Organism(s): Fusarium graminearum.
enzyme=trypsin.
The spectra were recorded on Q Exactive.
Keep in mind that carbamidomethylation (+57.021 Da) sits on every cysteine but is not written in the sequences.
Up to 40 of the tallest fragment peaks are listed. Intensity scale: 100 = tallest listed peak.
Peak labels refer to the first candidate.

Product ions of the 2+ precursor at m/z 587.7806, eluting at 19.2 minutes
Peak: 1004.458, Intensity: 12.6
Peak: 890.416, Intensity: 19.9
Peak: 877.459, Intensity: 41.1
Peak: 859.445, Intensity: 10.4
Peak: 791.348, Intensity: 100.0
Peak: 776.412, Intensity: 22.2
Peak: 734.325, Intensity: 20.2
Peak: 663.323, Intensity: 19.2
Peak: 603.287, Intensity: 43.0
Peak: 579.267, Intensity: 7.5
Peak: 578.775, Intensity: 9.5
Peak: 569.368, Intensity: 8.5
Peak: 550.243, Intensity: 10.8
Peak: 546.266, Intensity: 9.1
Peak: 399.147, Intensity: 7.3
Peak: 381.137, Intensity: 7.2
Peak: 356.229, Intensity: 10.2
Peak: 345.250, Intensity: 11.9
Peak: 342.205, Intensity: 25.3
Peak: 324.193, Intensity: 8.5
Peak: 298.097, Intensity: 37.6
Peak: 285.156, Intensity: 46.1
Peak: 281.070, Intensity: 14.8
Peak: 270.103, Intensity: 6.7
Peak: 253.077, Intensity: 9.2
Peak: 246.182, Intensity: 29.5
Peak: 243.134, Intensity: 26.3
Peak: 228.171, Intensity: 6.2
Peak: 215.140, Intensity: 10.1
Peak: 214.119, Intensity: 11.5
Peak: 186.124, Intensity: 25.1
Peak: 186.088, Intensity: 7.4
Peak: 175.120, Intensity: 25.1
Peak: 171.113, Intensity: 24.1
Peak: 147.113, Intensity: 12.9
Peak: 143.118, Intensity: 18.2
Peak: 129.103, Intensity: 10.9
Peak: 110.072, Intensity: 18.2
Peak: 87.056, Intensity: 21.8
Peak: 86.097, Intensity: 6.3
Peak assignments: 175.12 -> y1, 546.27 -> y5, 603.29 -> y6, 734.33 -> y7, 791.35 -> y8, 890.42 -> y9, 1004.46 -> y10, 171.11 -> b2, 285.16 -> b3, 143.12 -> a2, 578.78 -> prec-H2O++, 186.09 -> int(AN), 186.12 -> int(NV-CO), 214.12 -> int(NV), 87.06 -> imm N
Hits:
1. VANVGMGGAQDR - highly likely, 90%
Error: -8.0 ppm; Explained intensity: 51%; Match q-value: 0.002; From protein: Eukaryotic translation initiation factor 3 subunit M (FUG_LOCUS425951, A0A4U9FCH6); Location: 406-417; Species: Gibberella zeae; Observed mass: 1173.547 Da